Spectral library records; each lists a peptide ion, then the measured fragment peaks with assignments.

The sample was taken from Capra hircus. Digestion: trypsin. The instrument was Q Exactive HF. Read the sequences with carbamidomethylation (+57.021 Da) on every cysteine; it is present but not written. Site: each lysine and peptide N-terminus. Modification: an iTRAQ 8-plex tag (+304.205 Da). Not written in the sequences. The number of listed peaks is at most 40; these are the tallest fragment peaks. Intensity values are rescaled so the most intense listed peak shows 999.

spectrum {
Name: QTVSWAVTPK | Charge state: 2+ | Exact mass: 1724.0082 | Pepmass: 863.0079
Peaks
548.367  999 y2
433.268  685 b1
201.181  542
977.533  432 b6
219.192  347
534.315  345 b2
720.416  340 b4
633.384  338 b3
203.184  297
451.315  286 y1
147.109  265
145.101  242
702.405  230 b4-H2O
906.497  221 b5
516.305  215 b2-H2O
1076.602  199 b7
649.415  194 y3
221.194  189
305.209  181 cleaved tag
888.486  169 b5-H2O
605.389  153 a3
878.501  153 a5
615.375  147 b3-H2O
143.101  122
141.091  116
159.090  111 imm. W
405.273  108 a1
348.196  108
163.111  107
490.288  106
1420.817  90
244.166  87
1159.631  86 b8-H2O
413.222  84
748.483  82 y4
819.518  79 y5
506.319  75 a2
284.180  70
205.190  68
959.523  64 b6-H2O
}
Assignment confidence: 0.99

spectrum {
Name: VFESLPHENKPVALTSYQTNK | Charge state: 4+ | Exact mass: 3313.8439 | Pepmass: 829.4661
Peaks
404.277  999 b1
203.184  652
136.076  634 imm. Y
201.182  625
305.209  621 cleaved tag
767.422  603 b4
666.406  594 y3
880.507  581 b5
451.312  514 y1
147.109  497
680.386  458 b3
221.195  446
597.336  444 b10+++
219.192  442
235.119  431 int PH
565.356  425 y2
749.409  407 b4-H2O
145.101  377
862.494  310 b5-H2O
141.091  294
663.046  288
551.348  258 b2
101.071  256 imm. Q
686.719  247 b13+++ M+1
159.104  241
163.112  206
207.124  204 int PH-CO
205.190  203
223.108  189
794.462  183 y4
223.202  173
895.500  170 b10++
110.072  160 imm. H
558.312  156
686.391  155 b13+++
268.166  149 int PVA
777.437  148 y4-NH3
852.500  147
910.494  146 int PHENK
149.117  145
}
Assignment confidence: 0.99

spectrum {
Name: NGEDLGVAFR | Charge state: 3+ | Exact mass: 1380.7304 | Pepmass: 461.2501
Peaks
549.315  999 y5
153.108  808
720.344  587 b4
175.119  466 y1
393.225  420 y3
419.251  370 b1
102.055  356 imm. E
201.182  353
476.272  307 b2
305.162  300 y2-NH3
451.313  291
201.124  278
147.109  269
219.194  265
203.184  257
305.210  229 cleaved tag
129.103  228 int GV-CO
221.194  214
433.305  187
662.401  184 y6
492.292  183 y4
376.199  175 y3-NH3
157.098  169 int GV
191.118  162
145.101  160
777.430  143 y7
605.314  142 b3
158.093  141 y1-NH3
228.135  140 int GVA
141.093  135
205.191  131
703.316  128 b4-NH3
187.072  125 int GE
588.291  118 b3-NH3
141.103  117
392.132  116
418.294  103
223.202  100
322.234  99
149.116  98
}
Assignment confidence: 0.99

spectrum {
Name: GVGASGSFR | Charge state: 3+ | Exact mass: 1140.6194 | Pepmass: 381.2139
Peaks
362.232  999 b1
153.109  413
266.166  398
173.156  353
175.119  234 y1
663.315  169 y7-H2O
248.156  165
145.100  148
162.136  133
553.276  132 y5
433.307  105 a2
563.259  104
518.323  104 b3
681.333  101 y7
466.242  101 y4
147.109  90
163.098  89
461.301  89 b2
268.136  87 y5-H2O++
158.093  85 y1-NH3
101.071  73
322.189  72 y2
181.619  67
110.072  66
367.238  66
305.164  63 y2-NH3
201.183  59
535.261  57 y5-H2O
112.087  53 imm. R-NH3
361.235  53
409.220  51 y3
305.205  50
282.134  48
194.125  47
163.113  46
391.212  46 y3-H2O
273.126  44
224.620  41 y4-H2O++
171.160  39
227.414  38
}
Assignment confidence: 0.99

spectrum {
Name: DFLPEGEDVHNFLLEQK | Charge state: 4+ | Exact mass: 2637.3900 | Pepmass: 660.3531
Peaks
420.236  999 b1
567.304  797 b2
110.071  437 imm. H
451.314  396 y1
680.388  387 b3
539.310  280 a2
201.181  198
439.685  192
219.193  176
779.375  175 b11++
199.108  166 int PE-CO
562.349  155 y2-NH3
227.103  145 int PE
221.195  143
203.184  140
1306.627  133 b9
652.393  131 a3
528.190  130 int PEGED
722.357  122 b10++
579.375  122 y2
147.108  122
102.055  117 imm. E
205.190  111
145.100  109
252.110  108
281.186  108
513.222  101
708.413  101 y3
305.210  93 cleaved tag
1207.568  84 b8
382.666  83
499.227  82
821.501  81 y4
227.409  79
852.911  76 b12++
223.202  75
690.407  74 y3-H2O
101.071  72 imm. Q
413.171  63
764.321  62
}
Assignment confidence: 0.99